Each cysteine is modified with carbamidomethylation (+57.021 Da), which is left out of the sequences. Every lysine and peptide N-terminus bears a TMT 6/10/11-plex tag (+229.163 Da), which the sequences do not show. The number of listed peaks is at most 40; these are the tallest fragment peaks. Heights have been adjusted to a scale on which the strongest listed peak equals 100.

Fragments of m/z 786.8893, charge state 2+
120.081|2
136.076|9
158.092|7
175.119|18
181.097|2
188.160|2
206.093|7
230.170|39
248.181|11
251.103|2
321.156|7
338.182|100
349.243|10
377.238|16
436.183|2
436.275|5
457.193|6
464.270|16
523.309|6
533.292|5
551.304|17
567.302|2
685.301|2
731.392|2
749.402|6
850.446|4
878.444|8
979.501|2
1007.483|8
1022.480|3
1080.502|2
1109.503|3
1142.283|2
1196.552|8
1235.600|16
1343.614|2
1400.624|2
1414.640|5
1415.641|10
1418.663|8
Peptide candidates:
#1 FSSPTEELDYR: firm
Modifications: only the fixed ones; Elemental formula: C67[13C]4H106N15[15N]O24; Calculated mass: 1571.7670 Da; Precursor error: -1.9 ppm; Cleavages seen: 8 of 10; Protein: Transforming acidic coiled-coil-containing protein 2 (TACC2, O95359); Position in protein: 2510-2520; Neutral mass: 1571.764 Da; Residues the ladder does not order: P4-T5, L8-D9
Fragment matches: 120.081 imm(F), 136.076 imm(Y), 158.092 y1-NH3, 175.119 y1, 230.170 whole tag, 321.156 y2-NH3, 338.182 y2, 349.243 a1, 377.238 b1, 436.183 y3-NH3, 436.275 a2, 457.193 internal PTEE, 464.270 b2, 523.309 a3, 533.292 b3-H2O, 551.304 b3, 685.301 internal PTEELD, 731.392 b5-H2O, 749.402 b5, 850.446 a6, 878.444 b6, 1007.483 b7, 1022.480 y8, 1109.503 y9, 1196.552 y10, 1235.600 b9

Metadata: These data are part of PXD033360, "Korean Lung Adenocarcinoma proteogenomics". Species: Homo sapiens. Experimental condition: material: lung tissue; clinical group: never-smoker lung adenocarcinoma without EGFR or ALK alteration; extract: tryptic peptides, high-pH reversed-phase fraction, global proteome; fraction: 4. Proteins were proteolysed with trypsin. MS instrument: Q Exactive | fragmentation: HCD.